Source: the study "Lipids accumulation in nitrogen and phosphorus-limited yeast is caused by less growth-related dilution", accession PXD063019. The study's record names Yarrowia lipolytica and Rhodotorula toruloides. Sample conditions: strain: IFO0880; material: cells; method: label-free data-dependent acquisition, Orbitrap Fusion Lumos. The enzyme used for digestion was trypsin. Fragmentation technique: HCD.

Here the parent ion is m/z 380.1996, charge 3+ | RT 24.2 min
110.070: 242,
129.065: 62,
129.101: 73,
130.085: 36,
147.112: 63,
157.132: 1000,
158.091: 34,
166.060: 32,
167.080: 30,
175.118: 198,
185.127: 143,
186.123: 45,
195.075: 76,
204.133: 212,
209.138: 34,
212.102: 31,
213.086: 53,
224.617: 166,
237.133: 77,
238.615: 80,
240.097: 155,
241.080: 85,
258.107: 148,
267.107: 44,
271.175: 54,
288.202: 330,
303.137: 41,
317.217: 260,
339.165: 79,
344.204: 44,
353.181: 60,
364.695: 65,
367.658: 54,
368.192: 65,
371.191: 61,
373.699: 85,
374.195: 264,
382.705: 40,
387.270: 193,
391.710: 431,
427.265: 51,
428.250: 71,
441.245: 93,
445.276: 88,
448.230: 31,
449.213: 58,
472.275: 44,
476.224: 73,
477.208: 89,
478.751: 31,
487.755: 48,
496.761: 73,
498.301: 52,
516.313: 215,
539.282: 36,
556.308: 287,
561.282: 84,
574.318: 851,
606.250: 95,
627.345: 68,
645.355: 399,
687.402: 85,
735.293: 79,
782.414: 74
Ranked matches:
#1 QEVHEEVLR: 99%
Mods: none
Formula: C48H79N15O17
Calculated mass: 1137.5778 Da
Intensity explained: 47%
Cleavages seen: 7 of 8
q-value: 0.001
Residues the ladder does not order: Q1-E2
Peak assignments: 110.070: imm. H, 158.091: y1-17, 175.118: y1, 209.138: internal VH-28, 237.133: internal VH, 238.615: b4-18^2, 240.097: b2-18, 241.080: b2-17, 258.107: b2, 267.107: internal HE, 271.175: y2-17, 288.202: y2, 303.137: b5-18^2, 339.165: b3-18, 367.658: b6-18^2, 374.195: parent-18^3, 382.705: y6-18^2, 387.270: y3, 391.710: y6^2, 441.245: y7^2, 476.224: b4-18, 477.208: b4-17, 496.761: y8-18^2, 498.301: y4-18, 516.313: y4, 606.250: b5-17, 627.345: y5-18, 645.355: y5, 735.293: b6-17, 782.414: y6